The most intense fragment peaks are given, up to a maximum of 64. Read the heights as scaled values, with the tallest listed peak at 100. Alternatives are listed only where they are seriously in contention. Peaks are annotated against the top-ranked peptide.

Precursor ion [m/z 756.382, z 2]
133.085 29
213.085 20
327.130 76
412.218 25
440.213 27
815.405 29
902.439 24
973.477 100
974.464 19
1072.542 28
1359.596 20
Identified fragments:
973.477	y9+
327.130	b3+
815.405	y7+
1072.542	y10+
440.213	b4+
412.218	a4+
902.439	y8+
213.085	b2+
Assignment: DPNLVASPFGGYFK
Confidence: 0.90
PTMs: none; Formula: C72H102N16O20; Calculated mass: 1510.7456 Da; Backbone bonds with an ion: 6 of 13; From protein: [NU+] prion formation protein 1 (NEW1, Q08972); Protein positions: 19-32; Protein's organism: Saccharomyces cerevisiae; Measured neutral mass: 1510.749 Da

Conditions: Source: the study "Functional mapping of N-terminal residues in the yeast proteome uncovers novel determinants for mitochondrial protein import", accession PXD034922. The sample material stems from Saccharomyces cerevisiae. The digesting enzyme was trypsin. The spectra come from Q Exactive, and fragmentation was by HCD.